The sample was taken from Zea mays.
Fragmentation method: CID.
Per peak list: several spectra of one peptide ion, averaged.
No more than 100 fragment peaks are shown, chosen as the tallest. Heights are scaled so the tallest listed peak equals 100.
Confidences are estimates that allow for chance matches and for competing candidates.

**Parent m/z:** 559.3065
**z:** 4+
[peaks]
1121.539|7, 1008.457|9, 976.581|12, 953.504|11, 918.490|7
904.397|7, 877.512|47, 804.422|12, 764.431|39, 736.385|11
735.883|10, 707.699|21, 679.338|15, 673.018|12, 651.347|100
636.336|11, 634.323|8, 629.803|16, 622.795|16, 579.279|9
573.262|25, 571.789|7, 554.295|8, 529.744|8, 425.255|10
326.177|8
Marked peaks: y3 (425.255), y4 (554.295), y5 (651.347), y5++ (326.177), y6 (764.431), y7 (877.512), y8 (976.581), y13++ (804.422), y16++ (953.504), y18+++ (707.699), b10 (1121.539), b11++ (629.803), b12++ (679.338), b13++ (735.883), y5-NH3 (634.323), b13++ 13C (736.385)
Candidate peptides:
1. LSQANLHEVEHVIIPEHLR	99%
Modifications: none | Formula: C99H160N30O29 | Calculated mass: 2233.1967 Da | Matched intensity: 75% | Bonds covered: 10 of 18 | Order not fixed by the main ion series: S2-Q3, A4-L6, H7-E10, H17-R19